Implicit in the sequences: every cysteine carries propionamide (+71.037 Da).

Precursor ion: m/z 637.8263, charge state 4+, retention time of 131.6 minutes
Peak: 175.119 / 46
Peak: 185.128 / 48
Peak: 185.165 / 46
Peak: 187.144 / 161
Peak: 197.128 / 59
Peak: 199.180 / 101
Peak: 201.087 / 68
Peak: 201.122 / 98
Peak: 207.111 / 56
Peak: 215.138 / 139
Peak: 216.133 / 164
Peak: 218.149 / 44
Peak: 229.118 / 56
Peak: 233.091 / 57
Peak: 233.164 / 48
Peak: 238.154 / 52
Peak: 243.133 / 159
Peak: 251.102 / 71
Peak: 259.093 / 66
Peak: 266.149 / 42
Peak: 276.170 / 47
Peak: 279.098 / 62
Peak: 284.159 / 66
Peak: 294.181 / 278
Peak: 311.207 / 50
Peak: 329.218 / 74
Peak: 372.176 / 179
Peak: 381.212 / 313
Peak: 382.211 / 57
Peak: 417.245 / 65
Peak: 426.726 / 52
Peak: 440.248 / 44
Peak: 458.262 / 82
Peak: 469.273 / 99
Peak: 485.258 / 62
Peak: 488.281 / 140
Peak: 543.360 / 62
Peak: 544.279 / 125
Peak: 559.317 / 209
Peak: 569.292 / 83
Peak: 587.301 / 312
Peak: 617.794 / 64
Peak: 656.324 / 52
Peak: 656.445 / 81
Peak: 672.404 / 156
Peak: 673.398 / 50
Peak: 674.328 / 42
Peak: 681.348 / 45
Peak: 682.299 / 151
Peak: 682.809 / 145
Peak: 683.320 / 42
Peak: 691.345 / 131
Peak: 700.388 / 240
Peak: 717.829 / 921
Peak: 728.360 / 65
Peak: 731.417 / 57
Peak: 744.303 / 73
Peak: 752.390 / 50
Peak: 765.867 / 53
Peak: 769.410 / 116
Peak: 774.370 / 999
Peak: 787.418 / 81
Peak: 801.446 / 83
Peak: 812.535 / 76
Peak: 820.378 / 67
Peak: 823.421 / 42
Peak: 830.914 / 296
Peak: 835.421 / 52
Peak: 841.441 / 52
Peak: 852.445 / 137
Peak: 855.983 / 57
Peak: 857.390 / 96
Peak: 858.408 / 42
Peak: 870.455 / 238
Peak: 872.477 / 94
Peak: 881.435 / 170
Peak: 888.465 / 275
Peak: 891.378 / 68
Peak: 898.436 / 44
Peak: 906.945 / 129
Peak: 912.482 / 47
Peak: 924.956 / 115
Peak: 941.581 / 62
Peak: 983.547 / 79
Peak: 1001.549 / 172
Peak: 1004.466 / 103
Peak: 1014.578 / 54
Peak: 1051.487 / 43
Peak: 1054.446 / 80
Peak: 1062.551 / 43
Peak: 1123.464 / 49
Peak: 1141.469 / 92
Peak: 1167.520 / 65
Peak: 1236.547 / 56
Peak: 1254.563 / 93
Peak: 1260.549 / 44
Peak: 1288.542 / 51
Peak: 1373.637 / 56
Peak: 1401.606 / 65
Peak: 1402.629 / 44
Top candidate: SKIEELSTLLAEREEEFYSFK (confidence 0.99)
Mods: none
Calculated monoisotopic mass: 2547.2744 Da
Mass error: +0.6 ppm
Bonds covered: 15 of 20
Observed mass: 2547.276 Da
Residues the ladder does not order: S1-K2, A11-E12, R13-E15, F20-K21
Interpreted peaks:
y2 294.181
y3 381.212
y4 544.279
y5 691.345
y6 820.378
y9^2+ 617.794
y11^2+ 717.829
y12^2+ 774.370
y13^2+ 830.914
y14^2+ 881.435
y15^2+ 924.956
b2 216.133
b3 329.218
b4 458.262
b5 587.301
b6 700.388
b7 787.418
b8 888.465
b9 1001.549
y2-H2O 276.170
b3-H2O 311.207
b4-H2O 440.248
b5-H2O 569.292
b7-H2O 769.410
b8-H2O 870.455
b9-H2O 983.547
int(LA) 185.128
int(TL-CO) 187.144
int(TL-H2O) 197.128
int(AE) 201.087
int(LS) 201.122
int(TL) 215.138
int(YS-H2O) 233.091
int(IE) 243.133
int(YS) 251.102
int(EE) 259.093
int(IEE) 372.176
int(IEEL) 485.258

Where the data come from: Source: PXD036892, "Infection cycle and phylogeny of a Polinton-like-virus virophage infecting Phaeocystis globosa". Conditions of this sample: method: Q Exactive HF. The protease here was trypsin. Fragment ions were generated by HCD.